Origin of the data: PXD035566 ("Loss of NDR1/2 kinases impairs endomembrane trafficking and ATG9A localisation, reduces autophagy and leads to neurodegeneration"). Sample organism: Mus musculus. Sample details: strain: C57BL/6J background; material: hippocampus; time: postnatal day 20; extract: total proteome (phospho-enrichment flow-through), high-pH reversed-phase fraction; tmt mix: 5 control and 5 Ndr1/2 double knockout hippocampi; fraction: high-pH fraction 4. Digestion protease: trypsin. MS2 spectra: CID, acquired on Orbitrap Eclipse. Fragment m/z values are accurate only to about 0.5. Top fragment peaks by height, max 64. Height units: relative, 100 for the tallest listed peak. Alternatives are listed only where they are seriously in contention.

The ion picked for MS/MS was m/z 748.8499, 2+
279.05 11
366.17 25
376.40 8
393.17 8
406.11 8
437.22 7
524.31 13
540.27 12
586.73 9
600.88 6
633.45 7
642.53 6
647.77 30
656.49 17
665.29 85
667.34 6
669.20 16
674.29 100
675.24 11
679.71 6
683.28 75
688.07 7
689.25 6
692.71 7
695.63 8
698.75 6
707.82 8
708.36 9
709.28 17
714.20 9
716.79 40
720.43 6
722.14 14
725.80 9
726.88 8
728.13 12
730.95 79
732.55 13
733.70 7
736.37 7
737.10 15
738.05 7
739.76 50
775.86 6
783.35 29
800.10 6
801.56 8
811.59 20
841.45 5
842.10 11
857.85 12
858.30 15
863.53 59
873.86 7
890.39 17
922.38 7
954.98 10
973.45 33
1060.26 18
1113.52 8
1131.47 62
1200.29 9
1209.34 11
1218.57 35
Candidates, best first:
1. (+229.16)-YFENW(+3.99)SASM(+15.99)I (prob. 0.90)
PTMs: a TMT 6/10/11-plex tag on the N-terminus, oxidation to kynurenine on W5 and oxidation on M9
Molecular formula: C65[13C]4H98N13[15N]O21S
Monoisotopic mass: 1495.6856 Da
Mass error: -0.3 ppm
Annotation:
279.05: y2
366.17: y3
393.17: b1
437.22: y4
524.31: y5
540.27: b2
669.20: b3
714.20: y6
739.76: precursor-18^2+
783.35: b4
973.45: b5
1113.52: b7-18
1131.47: b7
1218.57: b8